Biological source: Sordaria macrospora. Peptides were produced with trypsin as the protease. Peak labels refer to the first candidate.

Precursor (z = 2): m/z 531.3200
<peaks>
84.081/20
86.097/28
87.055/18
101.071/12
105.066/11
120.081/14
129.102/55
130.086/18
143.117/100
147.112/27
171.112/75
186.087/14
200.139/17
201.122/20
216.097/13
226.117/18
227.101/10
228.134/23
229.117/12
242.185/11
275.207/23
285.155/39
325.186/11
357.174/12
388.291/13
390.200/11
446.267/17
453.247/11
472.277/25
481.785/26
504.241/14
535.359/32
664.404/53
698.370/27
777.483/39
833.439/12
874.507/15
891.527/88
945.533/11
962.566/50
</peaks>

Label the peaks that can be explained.
m/z 147.112: y1+ +K
m/z 275.207: y2+ +K
m/z 388.291: y3+ +L
m/z 535.359: y4+ +F
m/z 664.404: y5+ +E
m/z 777.483: y6+ +L
m/z 891.527: y7+ +N
m/z 446.267: y7++
m/z 962.566: y8+ +A
m/z 481.785: y8++
m/z 171.112: b2+ +VA
m/z 285.155: b3+ +N
m/z 129.102: y1-H2O+
m/z 130.086: y1-NH3+
m/z 874.507: y7-NH3+
m/z 945.533: y8-NH3+
m/z 143.117: a2+
m/z 186.087: int(AN)
m/z 200.139: int(NL-CO)
m/z 228.134: int(NL)
m/z 242.185: int(LK)
m/z 357.174: int(NLE)
m/z 390.200: int(LEF)
m/z 504.241: int(NLEF)
m/z 84.081: imm. K-NH3
m/z 86.097: imm. L/I
m/z 87.055: imm. N
m/z 120.081: imm. F

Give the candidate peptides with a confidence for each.
VANLEFLKK
Estimated probability: 99%
Competing matches: none

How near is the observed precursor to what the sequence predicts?
The m/z calculates to 531.3213, so the error is -2.5 ppm.

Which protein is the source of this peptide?
Eukaryotic translation initiation factor 3 subunit E (INT6, A0A8S9A3I4), residues 128 to 136.

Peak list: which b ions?
b2 and b3.